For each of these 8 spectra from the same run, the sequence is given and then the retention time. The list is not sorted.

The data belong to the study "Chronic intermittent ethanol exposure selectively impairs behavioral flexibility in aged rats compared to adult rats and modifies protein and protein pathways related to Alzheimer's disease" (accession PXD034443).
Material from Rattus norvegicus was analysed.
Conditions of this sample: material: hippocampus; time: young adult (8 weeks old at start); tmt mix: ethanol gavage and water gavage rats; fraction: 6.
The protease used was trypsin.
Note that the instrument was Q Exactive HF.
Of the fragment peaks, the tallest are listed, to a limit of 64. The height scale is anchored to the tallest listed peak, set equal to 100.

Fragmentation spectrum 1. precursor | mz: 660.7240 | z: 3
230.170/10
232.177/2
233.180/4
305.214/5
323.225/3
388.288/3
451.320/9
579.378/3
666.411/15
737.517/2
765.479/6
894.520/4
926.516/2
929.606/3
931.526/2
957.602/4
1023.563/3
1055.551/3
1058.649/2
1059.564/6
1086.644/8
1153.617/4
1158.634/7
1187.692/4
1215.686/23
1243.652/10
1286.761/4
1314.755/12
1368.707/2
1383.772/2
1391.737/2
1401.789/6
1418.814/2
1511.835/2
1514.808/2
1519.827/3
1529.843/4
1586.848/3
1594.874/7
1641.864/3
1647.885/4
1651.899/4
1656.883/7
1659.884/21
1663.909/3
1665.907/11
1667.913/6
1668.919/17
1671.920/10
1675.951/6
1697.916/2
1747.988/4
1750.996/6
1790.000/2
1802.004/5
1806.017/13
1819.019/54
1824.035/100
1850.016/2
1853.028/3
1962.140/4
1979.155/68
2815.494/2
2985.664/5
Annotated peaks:
m/z 305.214: intact tag
m/z 451.320: y1
m/z 579.378: y2
m/z 666.411: y3
m/z 737.517: b1
m/z 765.479: y4
m/z 894.520: y5
m/z 929.606: a3
m/z 957.602: b3
m/z 1023.563: y6
m/z 1058.649: a4
m/z 1086.644: b4
m/z 1187.692: a5
m/z 1215.686: b5
m/z 1243.652: y8
m/z 1286.761: a6
m/z 1314.755: b6
m/z 1383.772: b7-H2O
m/z 1401.789: b7
m/z 1511.835: b8-H2O
m/z 1529.843: b8
Candidate: (+304.21)-K(+304.21)GYEEVSQK(+304.21)
Match confidence: 99%
tR = 43.5 min

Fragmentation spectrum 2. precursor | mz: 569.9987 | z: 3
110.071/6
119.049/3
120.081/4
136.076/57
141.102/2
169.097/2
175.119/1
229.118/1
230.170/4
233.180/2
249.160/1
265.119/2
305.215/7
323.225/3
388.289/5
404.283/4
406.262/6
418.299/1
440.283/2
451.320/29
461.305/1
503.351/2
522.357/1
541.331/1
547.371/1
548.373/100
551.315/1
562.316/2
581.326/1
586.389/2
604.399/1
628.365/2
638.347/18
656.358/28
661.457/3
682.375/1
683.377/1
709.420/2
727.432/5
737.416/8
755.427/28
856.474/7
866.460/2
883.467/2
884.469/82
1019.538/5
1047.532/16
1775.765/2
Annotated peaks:
m/z 136.076: Y immonium
m/z 229.118: internal-VE
m/z 305.215: intact tag
m/z 406.262: b1
m/z 451.320: y1
m/z 541.331: a2
m/z 548.373: y2
m/z 551.315: b2-H2O
m/z 628.365: a3
m/z 638.347: b3-H2O
m/z 656.358: b3
m/z 661.457: y3
m/z 727.432: a4
m/z 737.416: b4-H2O
m/z 755.427: b4
m/z 856.474: a5
m/z 866.460: b5-H2O
m/z 884.469: b5
m/z 1019.538: a6
m/z 1047.532: b6
Candidate: (+304.21)-TYSVEYLPK(+304.21)
Match confidence: 99%
tR = 76.0 min

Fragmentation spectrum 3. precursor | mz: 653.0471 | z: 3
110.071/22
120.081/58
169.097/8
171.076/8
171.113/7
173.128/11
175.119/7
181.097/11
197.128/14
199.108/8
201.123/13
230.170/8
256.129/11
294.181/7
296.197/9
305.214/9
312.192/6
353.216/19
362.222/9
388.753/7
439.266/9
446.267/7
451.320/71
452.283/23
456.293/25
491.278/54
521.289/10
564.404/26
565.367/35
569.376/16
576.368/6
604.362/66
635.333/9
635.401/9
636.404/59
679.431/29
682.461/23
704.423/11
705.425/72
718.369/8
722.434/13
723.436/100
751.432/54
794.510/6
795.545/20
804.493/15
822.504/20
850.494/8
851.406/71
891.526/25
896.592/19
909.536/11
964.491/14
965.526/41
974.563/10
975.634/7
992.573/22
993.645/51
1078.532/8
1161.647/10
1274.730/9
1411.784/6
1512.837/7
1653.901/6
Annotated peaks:
m/z 175.119: y1
m/z 294.181: internal-IPT-H2O
m/z 305.214: intact tag
m/z 312.192: internal-IPT
m/z 439.266: y4-NH3
m/z 456.293: y4
m/z 521.289: b2
m/z 569.376: y5
m/z 635.333: b3
m/z 682.461: y6
m/z 718.369: b4-H2O
m/z 795.545: y7
m/z 851.406: b5
m/z 896.592: y8
m/z 964.491: b6
m/z 975.634: y9-H2O
m/z 993.645: y9
Candidate: (+304.21)-SENTDIPTLLIPAIR
Match confidence: 99%
tR = 101.0 min

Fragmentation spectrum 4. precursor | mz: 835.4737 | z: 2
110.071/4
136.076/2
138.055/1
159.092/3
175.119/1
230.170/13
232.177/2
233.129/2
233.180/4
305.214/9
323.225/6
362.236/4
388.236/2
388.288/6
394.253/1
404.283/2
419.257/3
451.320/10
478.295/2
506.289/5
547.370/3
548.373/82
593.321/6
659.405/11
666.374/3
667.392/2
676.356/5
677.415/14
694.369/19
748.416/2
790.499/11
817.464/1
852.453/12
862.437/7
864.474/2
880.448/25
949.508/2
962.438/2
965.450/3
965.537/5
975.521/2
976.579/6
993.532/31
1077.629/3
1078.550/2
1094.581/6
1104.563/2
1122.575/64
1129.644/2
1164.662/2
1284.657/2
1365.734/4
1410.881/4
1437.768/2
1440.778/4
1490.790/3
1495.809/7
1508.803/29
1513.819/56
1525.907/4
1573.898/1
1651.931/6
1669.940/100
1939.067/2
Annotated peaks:
m/z 159.092: W immonium
m/z 305.214: intact tag
m/z 362.236: b1
m/z 419.257: b2
m/z 451.320: y1
m/z 478.295: a3
m/z 506.289: b3
m/z 548.373: y2
m/z 593.321: b4
m/z 659.405: y3-H2O
m/z 666.374: a5
m/z 676.356: b5-H2O
m/z 677.415: y3
m/z 694.369: b5
m/z 790.499: y4
m/z 852.453: a6
m/z 862.437: b6-H2O
m/z 880.448: b6
m/z 965.537: a7
m/z 975.521: b7-H2O
m/z 976.579: y5
m/z 993.532: b7
m/z 1077.629: y6
m/z 1094.581: a8
m/z 1104.563: b8-H2O
m/z 1122.575: b8
m/z 1164.662: y7
m/z 1669.940: precursor
Candidate: (+304.21)-GGSSTWLEPK(+304.21)
Match confidence: 99%
tR = 68.1 min

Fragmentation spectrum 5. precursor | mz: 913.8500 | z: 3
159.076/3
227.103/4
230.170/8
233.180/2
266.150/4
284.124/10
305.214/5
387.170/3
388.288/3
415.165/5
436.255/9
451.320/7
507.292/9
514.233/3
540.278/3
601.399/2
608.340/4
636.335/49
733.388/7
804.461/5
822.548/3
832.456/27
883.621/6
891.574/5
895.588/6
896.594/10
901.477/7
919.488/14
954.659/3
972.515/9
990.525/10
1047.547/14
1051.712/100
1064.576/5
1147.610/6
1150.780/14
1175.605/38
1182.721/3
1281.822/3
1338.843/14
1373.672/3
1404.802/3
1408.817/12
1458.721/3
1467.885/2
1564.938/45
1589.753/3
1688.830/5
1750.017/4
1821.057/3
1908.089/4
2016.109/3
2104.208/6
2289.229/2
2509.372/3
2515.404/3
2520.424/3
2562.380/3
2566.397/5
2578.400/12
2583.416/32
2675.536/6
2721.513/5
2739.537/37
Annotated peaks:
m/z 159.076: internal-SA
m/z 227.103: internal-EP
m/z 284.124: internal-PEG
m/z 305.214: intact tag
m/z 415.165: internal-PEGM
m/z 436.255: b1
m/z 451.320: y1
m/z 507.292: b2
m/z 514.233: internal-PEGMV
m/z 540.278: internal-PVSAGQ
m/z 601.399: internal-PAK(+304.21)
m/z 608.340: a3
m/z 636.335: b3
m/z 733.388: b4
m/z 804.461: a5
m/z 832.456: b5
m/z 883.621: y2
m/z 901.477: b6-H2O
m/z 919.488: b6
m/z 954.659: y3
m/z 972.515: b7-H2O
m/z 990.525: b7
m/z 1047.547: b8
m/z 1051.712: y4
m/z 1147.610: a9
m/z 1150.780: y5
m/z 1175.605: b9
m/z 1281.822: y6
m/z 1338.843: y7
m/z 1458.721: b12
m/z 1467.885: y8
m/z 1564.938: y9
m/z 1589.753: b13
m/z 1688.830: b14
m/z 1750.017: y11
m/z 1821.057: y12
m/z 1908.089: y13
m/z 2104.208: y15
m/z 2289.229: b17
m/z 2739.537: precursor
Candidate: (+304.21)-MAEPVSAGQPEGMVPAK(+304.21)K(+304.21)
Match confidence: 99%
tR = 67.0 min

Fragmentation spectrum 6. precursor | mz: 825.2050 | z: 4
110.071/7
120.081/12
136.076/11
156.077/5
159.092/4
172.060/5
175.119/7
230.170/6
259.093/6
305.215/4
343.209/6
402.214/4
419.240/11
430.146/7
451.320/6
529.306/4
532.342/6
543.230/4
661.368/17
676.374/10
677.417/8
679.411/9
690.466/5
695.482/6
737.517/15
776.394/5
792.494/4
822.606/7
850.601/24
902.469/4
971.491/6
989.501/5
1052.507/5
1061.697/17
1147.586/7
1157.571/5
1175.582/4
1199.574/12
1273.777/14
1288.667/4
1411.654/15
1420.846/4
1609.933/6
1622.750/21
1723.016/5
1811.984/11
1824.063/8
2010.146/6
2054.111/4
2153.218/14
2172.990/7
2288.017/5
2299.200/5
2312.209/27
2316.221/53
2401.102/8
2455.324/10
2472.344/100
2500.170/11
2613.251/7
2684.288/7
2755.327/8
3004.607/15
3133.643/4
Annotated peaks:
m/z 110.071: H immonium
m/z 120.081: F immonium
m/z 159.092: W immonium
m/z 305.215: intact tag
m/z 451.320: y1
m/z 529.306: b2
m/z 676.374: b3
m/z 677.417: y3
m/z 902.469: b5
m/z 971.491: b6-H2O
m/z 989.501: b6
m/z 1147.586: a7
m/z 1157.571: b7-H2O
m/z 1175.582: b7
m/z 1288.667: b8
m/z 1609.933: y8
m/z 1723.016: y9
m/z 1824.063: y10
m/z 2010.146: y11
Candidate: (+304.21)-SHFPESWLWTIEELK(+304.21)EPEK(+304.21)
Match confidence: 99%
Probably mixed in: (+304.21)-K(+304.21)IPNPDFFEDLEPFR (3+), giving y1 175.119, y3 419.240, y5 661.368, y6 776.394, b2 850.601, y8 1052.507, b4 1061.697, y9 1199.574, b6 1273.777, y11 1411.654, b7 1420.846, y13 1622.750, b10 1811.984, b12 2054.111
tR = 98.8 min

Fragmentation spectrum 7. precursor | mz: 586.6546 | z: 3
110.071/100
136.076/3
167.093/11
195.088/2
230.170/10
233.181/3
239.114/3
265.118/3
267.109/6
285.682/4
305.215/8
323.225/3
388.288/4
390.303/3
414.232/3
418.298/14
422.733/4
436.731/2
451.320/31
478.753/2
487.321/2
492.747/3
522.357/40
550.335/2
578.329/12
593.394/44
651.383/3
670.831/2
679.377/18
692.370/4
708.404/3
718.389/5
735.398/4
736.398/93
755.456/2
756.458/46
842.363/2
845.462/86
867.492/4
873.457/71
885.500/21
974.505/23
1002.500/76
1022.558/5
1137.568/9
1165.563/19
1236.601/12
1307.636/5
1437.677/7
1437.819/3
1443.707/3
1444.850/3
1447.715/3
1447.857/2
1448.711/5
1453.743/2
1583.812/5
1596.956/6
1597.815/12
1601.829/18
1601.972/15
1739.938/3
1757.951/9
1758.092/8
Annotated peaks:
m/z 110.071: H immonium
m/z 136.076: Y immonium
m/z 167.093: internal-GH-CO
m/z 195.088: internal-GH
m/z 239.114: internal-HE-CO
m/z 267.109: internal-HE
m/z 305.215: intact tag
m/z 390.303: a1
m/z 418.298: b1
m/z 451.320: y1
m/z 492.747: b6-H2O++
m/z 522.357: y2
m/z 550.335: a2
m/z 578.329: b2
m/z 593.394: y3
m/z 651.383: a3
m/z 670.831: y9++
m/z 679.377: b3
m/z 708.404: a4
m/z 718.389: b4-H2O
m/z 736.398: b4
m/z 756.458: y4
m/z 845.462: a5
m/z 867.492: y5-H2O
m/z 873.457: b5
m/z 885.500: y5
m/z 974.505: a6
m/z 1002.500: b6
m/z 1022.558: y6
m/z 1137.568: a7
m/z 1165.563: b7
m/z 1236.601: b8
m/z 1307.636: b9
m/z 1757.951: precursor
Candidate: (+304.21)-LC(+57.02)TGHEYAAK(+304.21)
Match confidence: 99%
tR = 43.2 min

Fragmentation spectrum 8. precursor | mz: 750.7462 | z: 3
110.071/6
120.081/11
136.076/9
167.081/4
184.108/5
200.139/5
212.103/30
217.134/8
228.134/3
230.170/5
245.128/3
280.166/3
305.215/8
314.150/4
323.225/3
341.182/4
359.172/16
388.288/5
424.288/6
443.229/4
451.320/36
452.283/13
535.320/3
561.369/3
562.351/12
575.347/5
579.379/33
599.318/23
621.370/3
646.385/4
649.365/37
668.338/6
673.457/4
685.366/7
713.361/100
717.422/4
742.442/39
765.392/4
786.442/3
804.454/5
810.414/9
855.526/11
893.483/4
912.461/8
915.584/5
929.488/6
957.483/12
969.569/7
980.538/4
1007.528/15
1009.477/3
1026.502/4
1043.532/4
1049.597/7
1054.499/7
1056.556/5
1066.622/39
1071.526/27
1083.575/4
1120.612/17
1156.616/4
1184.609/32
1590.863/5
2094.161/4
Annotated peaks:
m/z 120.081: F immonium
m/z 136.076: Y immonium
m/z 184.108: internal-NP-CO
m/z 200.139: internal-NL-CO
m/z 212.103: internal-NP
m/z 217.134: internal-PF-CO
m/z 228.134: internal-NL
m/z 245.128: internal-PF
m/z 305.215: intact tag
m/z 359.172: internal-NPF
m/z 424.288: a1
m/z 451.320: y1
m/z 452.283: b1
m/z 535.320: b2-CH4SO
m/z 561.369: y2-H2O
m/z 562.351: y2-NH3
m/z 579.379: y2
m/z 599.318: b2
m/z 649.365: b3-CH4SO
m/z 685.366: a3
m/z 713.361: b3
m/z 742.442: y3
m/z 810.414: b4
m/z 855.526: y4
m/z 893.483: b5-CH4SO
m/z 929.488: a5
m/z 957.483: b5
m/z 969.569: y5
m/z 1007.528: b6-CH4SO
m/z 1043.532: a6
m/z 1049.597: y6-NH3
m/z 1054.499: b6-NH3
m/z 1066.622: y6
m/z 1071.526: b6
m/z 1120.612: b7-CH4SO
m/z 1156.616: a7
m/z 1184.609: b7
Candidate: (+304.21)-FM(+15.99)NPFNLPNLYQK(+304.21)
Match confidence: 99%
tR = 100.5 min